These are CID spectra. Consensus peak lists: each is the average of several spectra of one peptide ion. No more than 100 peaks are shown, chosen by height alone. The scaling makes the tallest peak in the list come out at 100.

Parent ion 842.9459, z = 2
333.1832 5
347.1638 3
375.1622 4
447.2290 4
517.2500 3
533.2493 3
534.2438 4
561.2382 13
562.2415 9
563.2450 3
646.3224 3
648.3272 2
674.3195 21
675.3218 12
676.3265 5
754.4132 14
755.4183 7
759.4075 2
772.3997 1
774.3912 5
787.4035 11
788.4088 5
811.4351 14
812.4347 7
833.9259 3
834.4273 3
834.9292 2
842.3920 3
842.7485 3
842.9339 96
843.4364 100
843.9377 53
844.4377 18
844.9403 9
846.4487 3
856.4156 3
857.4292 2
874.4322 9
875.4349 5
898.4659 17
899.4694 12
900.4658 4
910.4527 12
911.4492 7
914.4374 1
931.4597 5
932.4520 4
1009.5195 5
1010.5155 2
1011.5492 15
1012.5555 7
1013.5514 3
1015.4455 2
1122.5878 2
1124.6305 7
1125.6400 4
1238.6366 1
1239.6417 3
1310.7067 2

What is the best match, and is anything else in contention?
* PGGYWILSGPPINWK (confidence 99%)

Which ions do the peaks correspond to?
a4	347.1638
b4	375.1622
y3	447.2290
a5	533.2493
b5	561.2382
b5 13C	562.2415
b5 13C2	563.2450
a6	646.3224
b6	674.3195
b6 13C	675.3218
b6 13C2	676.3265
y6	754.4132
y6 13C	755.4183
a7	759.4075
b7	787.4035
b7 13C	788.4088
y7	811.4351
y7 13C	812.4347
precursor-18^2+	833.9259
precursor-17^2+	834.4273
precursor-17^2+ 13C	834.9292
precursor^2+	842.9339
precursor^2+ 13C	843.4364
precursor^2+ 13C2	843.9377
precursor^2+ 13C3	844.4377
a8	846.4487
b8-18	856.4156
b8-18 13C	857.4292
b8	874.4322
b8 13C	875.4349
y8	898.4659
y8 13C	899.4694
y8 13C2	900.4658
b9	931.4597
b9 13C	932.4520
y9	1011.5492
y9 13C	1012.5555
y9 13C2	1013.5514
y10	1124.6305
y10 13C	1125.6400
b12	1238.6366
y11	1310.7067